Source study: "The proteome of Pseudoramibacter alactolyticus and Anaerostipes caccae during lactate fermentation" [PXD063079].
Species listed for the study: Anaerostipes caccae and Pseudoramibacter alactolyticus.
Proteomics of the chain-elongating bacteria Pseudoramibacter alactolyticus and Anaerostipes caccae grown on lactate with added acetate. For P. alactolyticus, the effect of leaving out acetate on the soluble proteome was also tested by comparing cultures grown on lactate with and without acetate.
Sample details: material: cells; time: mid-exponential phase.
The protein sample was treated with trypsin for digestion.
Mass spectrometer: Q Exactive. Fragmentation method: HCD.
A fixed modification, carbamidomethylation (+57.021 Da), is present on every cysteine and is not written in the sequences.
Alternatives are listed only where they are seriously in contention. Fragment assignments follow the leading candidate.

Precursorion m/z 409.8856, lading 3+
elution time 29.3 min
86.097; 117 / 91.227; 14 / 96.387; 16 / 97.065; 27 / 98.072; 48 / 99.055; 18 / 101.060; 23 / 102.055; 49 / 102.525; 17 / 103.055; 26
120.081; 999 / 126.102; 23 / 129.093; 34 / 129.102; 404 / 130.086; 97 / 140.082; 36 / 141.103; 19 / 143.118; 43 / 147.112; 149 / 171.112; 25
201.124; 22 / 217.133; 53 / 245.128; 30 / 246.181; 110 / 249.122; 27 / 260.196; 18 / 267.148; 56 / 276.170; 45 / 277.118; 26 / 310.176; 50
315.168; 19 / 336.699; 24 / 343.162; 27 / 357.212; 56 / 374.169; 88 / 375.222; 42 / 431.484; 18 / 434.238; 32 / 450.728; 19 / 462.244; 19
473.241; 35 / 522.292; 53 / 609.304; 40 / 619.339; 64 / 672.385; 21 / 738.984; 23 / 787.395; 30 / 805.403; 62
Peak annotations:
ion	m/z
y1 +K	147.112
y2 +V	246.181
y3 +E	375.222
y4 +F	522.292
y5 +P	619.339
y5(2+)	310.176
y7 +GE	805.403
b5	609.304
y1-H2O	129.102
y1-NH3	130.086
y3-H2O	357.212
y7-H2O	787.395
b4-H2O	462.244
a2	267.148
internal PF-CO	217.133
internal PF	245.128
internal FE-CO	249.122
internal FK	276.170
internal FE	277.118
internal KGE	315.168
internal EPF	374.169
internal PFEV	473.241
imm(E)	102.055
imm(F)	120.081
Leading candidate: FFKGEPFEVK
Assignment confidence: almost certain
Chemical formula: C61H86N12O15
Precursor mass error: +1.1 ppm
Matched intensity: 79%
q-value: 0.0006
From protein: Elongation factor P (efp, E6MEV3)
Location: 115-124
Precursor neutral mass: 1226.635 Da
Order taken from the database: F1-K3, G4-E5